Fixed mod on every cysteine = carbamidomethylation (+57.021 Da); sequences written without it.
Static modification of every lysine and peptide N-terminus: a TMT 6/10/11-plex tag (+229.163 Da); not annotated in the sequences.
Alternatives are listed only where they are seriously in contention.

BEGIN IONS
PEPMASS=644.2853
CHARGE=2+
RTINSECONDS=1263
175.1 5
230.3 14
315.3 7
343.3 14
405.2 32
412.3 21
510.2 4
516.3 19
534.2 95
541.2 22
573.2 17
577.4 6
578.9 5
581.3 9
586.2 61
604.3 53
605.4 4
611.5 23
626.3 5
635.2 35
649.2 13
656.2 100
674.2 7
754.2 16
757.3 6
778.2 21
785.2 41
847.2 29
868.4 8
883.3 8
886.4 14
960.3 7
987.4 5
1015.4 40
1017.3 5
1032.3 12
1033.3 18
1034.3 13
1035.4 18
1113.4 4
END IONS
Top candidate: IS(+79.97)EDETER
P(correct): 0.99
Molecular formula: C46[13C]4H84N12[15N]O24P
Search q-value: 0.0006
Residues whose order the peaks leave open: T6-E7
Fragment matches: 656.2 b4-H3PO4; 534.2 y4; 785.2 b5-H3PO4; 1015.4 b7-H3PO4; 635.2 parent-H2O^2; 405.2 y3; 847.2 y7-H3PO4; 541.2 b3-H3PO4; 412.3 b2-H3PO4; 778.2 y6; 516.3 y4-H2O; 754.2 b4; 343.3 b1; 886.4 b6-H3PO4; 649.2 y5; 883.3 b5; 315.3 a1; 175.1 y1; 510.2 b2; 1113.4 b7

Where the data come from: The sample was prepared from Homo sapiens. The enzyme used for digestion was trypsin. Acquired on Orbitrap Fusion Lumos with CID. Expect fragment mass errors of up to 0.5 m/z.